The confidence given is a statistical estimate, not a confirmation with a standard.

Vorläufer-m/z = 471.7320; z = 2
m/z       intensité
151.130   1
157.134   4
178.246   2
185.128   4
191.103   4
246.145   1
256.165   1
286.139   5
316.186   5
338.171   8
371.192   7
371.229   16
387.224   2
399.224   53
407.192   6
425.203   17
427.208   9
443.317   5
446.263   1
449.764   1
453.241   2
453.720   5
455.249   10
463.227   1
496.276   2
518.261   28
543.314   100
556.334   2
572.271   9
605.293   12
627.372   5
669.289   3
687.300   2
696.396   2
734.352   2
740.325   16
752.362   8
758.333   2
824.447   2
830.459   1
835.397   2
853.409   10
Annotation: [(191.103, "y(2)"), (338.171, "y(3)"), (425.203, "y(4)"), (572.271, "y(5)"), (687.300, "y(6)"), (758.333, "y(7)"), (185.128, "b(2)"), (256.165, "b(3)"), (371.192, "b(4)"), (518.261, "b(5)"), (605.293, "b(6)"), (752.362, "b(7)"), (853.409, "b(8)"), (407.192, "y(4)-H2O"), (669.289, "y(6)-H2O"), (740.325, "y(7)-H2O"), (734.352, "b(7)-H2O"), (835.397, "b(8)-H2O"), (157.134, "a(2)")]
Candidates: {"ALADFSFTA": "99%"}
Modifications: none
Monoisotopic mass: 941.4494 Da
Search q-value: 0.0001
From protein: N-formyl peptide receptor 2 (FPR2, P25090)
Protein positions: 68-76
Protein's organism: Homo sapiens
Measured neutral mass: 941.449 Da
Probable second peptide in the scan: GLDIPTVQV, 2+, precursor 471.27. Ions: y(2) 246.145, b(3) 286.139, b(4) 399.224, y(4) 446.263, b(5) 496.276, y(5) 543.314, b(7) 696.396, b(8) 824.447

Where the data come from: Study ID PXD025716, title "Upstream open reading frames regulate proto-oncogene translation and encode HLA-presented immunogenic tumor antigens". Species of origin: Homo sapiens. The peptides were analyzed without enzymatic digestion. Precursors were fragmented using CID.